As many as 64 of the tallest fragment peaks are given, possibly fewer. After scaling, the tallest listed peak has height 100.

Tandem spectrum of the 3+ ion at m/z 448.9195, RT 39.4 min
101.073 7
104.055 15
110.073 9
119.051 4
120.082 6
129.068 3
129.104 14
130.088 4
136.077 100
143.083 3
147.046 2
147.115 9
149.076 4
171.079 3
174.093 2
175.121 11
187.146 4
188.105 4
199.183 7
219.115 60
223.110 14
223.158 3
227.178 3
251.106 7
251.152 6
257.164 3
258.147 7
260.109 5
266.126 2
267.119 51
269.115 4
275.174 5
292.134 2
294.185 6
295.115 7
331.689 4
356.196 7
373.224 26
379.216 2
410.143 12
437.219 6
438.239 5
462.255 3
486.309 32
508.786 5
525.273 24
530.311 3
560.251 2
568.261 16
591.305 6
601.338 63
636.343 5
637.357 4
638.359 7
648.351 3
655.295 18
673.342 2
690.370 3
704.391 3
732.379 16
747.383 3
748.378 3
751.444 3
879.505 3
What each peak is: 147.12 -> y1, 275.17 -> y2, 438.24 -> y3, 525.27 -> y4, 638.36 -> y5, 751.44 -> y6, 879.51 -> y7, 508.79 -> y8²⁺, 129.10 -> y1-H2O, 130.09 -> y1-NH3, 257.16 -> y2-H2O, 258.15 -> y2-NH3, 690.37 -> b6-NH3, 591.31 -> b10-NH3²⁺, 188.11 -> a2, 379.22 -> LHQ internal, 101.07 -> Imm-Q, 110.07 -> Imm-H, 136.08 -> Imm-Y
Candidates, best first:
#1 NTLHQLISYQK, 0.99
Elemental formula: C60H97N17O18 | Theoretical neutral mass: 1343.7197 Da | Share of listed intensity explained: 32% | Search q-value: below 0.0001 | Protein: Sugar transferase (KII88_01930, A0AB35FXD3) | Location: 320-330 | Species: Leuconostoc gelidum | Neutral mass: 1343.737 Da
Probable co-eluting peptide: YMDLPTR, 2+, precursor 448.22. Ions: 175.12 -> y1, 295.12 -> b2, 373.22 -> y3, 410.14 -> b3, 486.31 -> y4, 601.34 -> y5, 732.38 -> y6

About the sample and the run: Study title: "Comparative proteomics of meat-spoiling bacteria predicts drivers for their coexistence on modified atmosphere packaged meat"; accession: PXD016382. Experimental condition: material: bacterial cells; medium: meat simulation medium; time: exponential growth phase. Proteins were subjected to digestion with trypsin. Instrument and fragmentation method: Q Exactive HF-X, HCD.